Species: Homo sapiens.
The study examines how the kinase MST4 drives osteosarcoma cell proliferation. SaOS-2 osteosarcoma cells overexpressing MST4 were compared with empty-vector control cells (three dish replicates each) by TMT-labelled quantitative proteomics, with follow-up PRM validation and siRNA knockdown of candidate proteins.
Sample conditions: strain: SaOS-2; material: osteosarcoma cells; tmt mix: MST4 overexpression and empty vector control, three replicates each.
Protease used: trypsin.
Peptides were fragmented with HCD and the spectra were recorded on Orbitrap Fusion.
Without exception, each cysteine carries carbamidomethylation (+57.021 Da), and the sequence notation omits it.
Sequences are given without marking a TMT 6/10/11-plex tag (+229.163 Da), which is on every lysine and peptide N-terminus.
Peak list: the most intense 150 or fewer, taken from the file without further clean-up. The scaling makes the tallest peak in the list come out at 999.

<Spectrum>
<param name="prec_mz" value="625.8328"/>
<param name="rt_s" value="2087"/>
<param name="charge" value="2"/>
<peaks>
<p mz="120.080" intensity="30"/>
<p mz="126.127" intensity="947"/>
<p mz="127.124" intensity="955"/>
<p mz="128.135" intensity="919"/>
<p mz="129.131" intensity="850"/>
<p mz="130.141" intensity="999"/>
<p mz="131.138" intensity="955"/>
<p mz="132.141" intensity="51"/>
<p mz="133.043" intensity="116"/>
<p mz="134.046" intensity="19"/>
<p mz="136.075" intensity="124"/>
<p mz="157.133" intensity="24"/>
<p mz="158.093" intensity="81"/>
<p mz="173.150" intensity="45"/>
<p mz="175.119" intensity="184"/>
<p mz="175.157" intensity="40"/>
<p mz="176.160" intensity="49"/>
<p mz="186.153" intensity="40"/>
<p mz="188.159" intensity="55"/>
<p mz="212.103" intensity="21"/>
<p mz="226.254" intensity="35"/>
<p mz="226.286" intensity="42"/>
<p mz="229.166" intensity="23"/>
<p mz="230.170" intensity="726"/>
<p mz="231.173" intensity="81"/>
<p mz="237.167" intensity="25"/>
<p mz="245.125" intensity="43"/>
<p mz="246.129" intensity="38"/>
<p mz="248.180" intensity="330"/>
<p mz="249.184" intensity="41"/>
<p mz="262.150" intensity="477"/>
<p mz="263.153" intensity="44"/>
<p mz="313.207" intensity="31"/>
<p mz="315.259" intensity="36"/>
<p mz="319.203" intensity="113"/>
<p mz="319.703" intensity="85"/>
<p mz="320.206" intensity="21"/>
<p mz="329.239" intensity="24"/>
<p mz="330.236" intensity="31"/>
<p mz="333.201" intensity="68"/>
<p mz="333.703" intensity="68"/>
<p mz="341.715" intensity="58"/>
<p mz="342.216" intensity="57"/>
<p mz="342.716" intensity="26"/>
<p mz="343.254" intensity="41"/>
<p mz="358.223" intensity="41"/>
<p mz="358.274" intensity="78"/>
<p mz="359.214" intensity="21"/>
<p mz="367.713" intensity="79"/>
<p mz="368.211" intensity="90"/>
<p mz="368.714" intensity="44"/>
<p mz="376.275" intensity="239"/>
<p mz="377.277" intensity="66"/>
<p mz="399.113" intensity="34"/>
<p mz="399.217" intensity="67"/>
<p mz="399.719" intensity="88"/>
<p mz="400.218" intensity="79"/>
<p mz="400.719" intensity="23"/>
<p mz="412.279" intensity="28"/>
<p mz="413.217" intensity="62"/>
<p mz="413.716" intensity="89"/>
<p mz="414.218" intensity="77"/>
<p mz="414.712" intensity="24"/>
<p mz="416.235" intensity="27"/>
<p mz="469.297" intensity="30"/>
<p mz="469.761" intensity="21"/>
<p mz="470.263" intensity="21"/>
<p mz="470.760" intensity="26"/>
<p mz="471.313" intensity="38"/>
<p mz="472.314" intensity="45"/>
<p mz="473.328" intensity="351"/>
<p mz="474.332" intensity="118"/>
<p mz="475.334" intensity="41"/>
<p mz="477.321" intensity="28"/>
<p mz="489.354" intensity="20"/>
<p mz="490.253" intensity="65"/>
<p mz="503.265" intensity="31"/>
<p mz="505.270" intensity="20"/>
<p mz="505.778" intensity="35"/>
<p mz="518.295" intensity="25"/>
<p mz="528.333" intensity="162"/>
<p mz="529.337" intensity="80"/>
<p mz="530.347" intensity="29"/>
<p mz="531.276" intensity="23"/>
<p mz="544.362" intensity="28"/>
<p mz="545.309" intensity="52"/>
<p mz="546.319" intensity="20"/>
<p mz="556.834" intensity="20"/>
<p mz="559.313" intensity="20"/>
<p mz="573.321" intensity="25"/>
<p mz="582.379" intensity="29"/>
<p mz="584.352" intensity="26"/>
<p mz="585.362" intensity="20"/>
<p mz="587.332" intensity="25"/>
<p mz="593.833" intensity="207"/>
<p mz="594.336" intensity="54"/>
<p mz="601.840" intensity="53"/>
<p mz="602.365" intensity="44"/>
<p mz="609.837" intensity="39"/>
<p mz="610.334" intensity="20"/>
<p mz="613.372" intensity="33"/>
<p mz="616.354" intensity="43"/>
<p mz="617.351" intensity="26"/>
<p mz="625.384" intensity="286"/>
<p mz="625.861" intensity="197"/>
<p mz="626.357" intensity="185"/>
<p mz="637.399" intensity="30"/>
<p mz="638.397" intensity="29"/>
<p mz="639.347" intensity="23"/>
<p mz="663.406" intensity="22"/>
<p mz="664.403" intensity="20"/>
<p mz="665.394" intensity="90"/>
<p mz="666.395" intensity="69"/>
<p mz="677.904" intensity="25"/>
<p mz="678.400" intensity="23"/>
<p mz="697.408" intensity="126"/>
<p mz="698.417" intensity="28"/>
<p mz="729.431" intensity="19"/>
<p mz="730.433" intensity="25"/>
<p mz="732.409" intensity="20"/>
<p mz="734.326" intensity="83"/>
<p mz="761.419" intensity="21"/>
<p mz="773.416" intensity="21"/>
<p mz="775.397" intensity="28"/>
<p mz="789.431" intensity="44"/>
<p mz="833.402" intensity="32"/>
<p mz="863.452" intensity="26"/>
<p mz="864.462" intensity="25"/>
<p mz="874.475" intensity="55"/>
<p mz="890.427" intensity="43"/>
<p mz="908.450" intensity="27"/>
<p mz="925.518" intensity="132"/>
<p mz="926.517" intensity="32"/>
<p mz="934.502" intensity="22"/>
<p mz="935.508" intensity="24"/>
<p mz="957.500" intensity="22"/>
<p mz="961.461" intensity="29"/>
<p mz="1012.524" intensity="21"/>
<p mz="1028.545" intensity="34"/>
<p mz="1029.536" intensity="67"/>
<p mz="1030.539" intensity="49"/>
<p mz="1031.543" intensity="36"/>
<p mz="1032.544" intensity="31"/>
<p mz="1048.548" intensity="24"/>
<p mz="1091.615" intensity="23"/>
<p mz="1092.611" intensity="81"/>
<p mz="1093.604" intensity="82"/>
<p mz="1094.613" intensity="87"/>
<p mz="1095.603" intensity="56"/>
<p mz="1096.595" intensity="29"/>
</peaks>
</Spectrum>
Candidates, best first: {"M(ox)VGLDIDSR": "90%"}
Elemental formula: C49[13C]4H92N13[15N]O18S
Error: -2.3 ppm
Explained intensity: 55%
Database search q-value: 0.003
Precursor neutral mass: 1249.651 Da
Residues the ladder does not order: M1-V2, G3-D5
Peaks accounted for: 175.119 is y1 +R; 262.150 is y2 +S; 490.253 is y4 +ID; 775.397 is y7 +GLD; 761.419 is b5; 874.475 is b6 +I; 158.093 is y1-NH3; 245.125 is y2-NH3; 469.297 is b3-CH4SO; 582.379 is b4-CH4SO; 697.408 is b5-CH4SO; 925.518 is b7-CH4SO; 593.833 is p-CH4SO²⁺; 230.170 is cleaved tag; 126.127 is tag reporter; 127.124 is tag reporter; 128.135 is tag reporter; 129.131 is tag reporter; 130.141 is tag reporter; 131.138 is tag reporter; 132.141 is tag reporter 13C; 231.173 is cleaved tag 13C; 263.153 is y2 13C; 594.336 is p-CH4SO²⁺ 13C; 698.417 is b5-CH4SO 13C; 926.517 is b7-CH4SO 13C